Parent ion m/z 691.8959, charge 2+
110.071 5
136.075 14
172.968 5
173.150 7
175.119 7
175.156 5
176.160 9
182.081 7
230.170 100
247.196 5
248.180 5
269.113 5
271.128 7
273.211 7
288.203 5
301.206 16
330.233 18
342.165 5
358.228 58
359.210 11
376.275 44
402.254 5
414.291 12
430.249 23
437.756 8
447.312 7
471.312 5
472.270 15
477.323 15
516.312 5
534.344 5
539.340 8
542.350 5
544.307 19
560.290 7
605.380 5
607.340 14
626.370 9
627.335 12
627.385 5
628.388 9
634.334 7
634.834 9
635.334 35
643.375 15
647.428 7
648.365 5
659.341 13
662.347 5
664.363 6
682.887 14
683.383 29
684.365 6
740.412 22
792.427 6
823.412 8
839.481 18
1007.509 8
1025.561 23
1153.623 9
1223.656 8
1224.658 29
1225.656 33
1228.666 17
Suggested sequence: (tmt)-QWVNSYK(tmt), 99%
Modified residues: a TMT 6/10/11-plex tag on the N-terminus and a TMT 6/10/11-plex tag on K7
Monoisotopic mass: 1381.7760 Da
Error: +0.9 ppm
Matched intensity: 47%
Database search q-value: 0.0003
Taxon: Oceanidesulfovibrio marinus
Observed mass: 1381.777 Da
Residues the ladder does not order: none
What each peak is:
110.071 5 ?
136.075 14 Imm-Y
172.968 5 ?
173.150 7 ?
175.119 7 ?
175.156 5 ?
176.160 9 ?
182.081 7 ?
230.170 100 tag ion
247.196 5 ?
248.180 5 ?
269.113 5 ?
271.128 7 ?
273.211 7 ?
288.203 5 ?
301.206 16 ?
330.233 18 a1
342.165 5 ?
358.228 58 b1
359.210 11 ?
376.275 44 y1
402.254 5 ?
414.291 12 ?
430.249 23 ?
437.756 8 ?
447.312 7 ?
471.312 5 ?
472.270 15 ?
477.323 15 ?
516.312 5 a2
534.344 5 ?
539.340 8 y2
542.350 5 ?
544.307 19 b2
560.290 7 ?
605.380 5 ?
607.340 14 ?
626.370 9 y3
627.335 12 ?
627.385 5 ?
628.388 9 ?
634.334 7 ?
634.834 9 ?
635.334 35 ?
643.375 15 b3
647.428 7 ?
648.365 5 ?
659.341 13 ?
662.347 5 ?
664.363 6 ?
682.887 14 prec-H2O++
683.383 29 prec-NH3++
684.365 6 ?
740.412 22 y4
792.427 6 ?
823.412 8 ?
839.481 18 y5
1007.509 8 b6
1025.561 23 y6
1153.623 9 ?
1223.656 8 ?
1224.658 29 ?
1225.656 33 ?
1228.666 17 ?

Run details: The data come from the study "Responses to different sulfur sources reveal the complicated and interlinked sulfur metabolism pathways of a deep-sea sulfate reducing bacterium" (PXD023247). The specimen is from Oceanidesulfovibrio marinus. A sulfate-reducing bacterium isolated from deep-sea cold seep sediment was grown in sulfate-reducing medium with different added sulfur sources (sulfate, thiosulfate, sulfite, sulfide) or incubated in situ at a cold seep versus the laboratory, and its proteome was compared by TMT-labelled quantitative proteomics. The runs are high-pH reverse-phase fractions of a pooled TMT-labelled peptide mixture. Recorded for this sample: run type: fraction series; strain: CS1; material: cells. The protease here was trypsin. The mass spectrometer used was Q Exactive Plus, with HCD as the fragmentation method.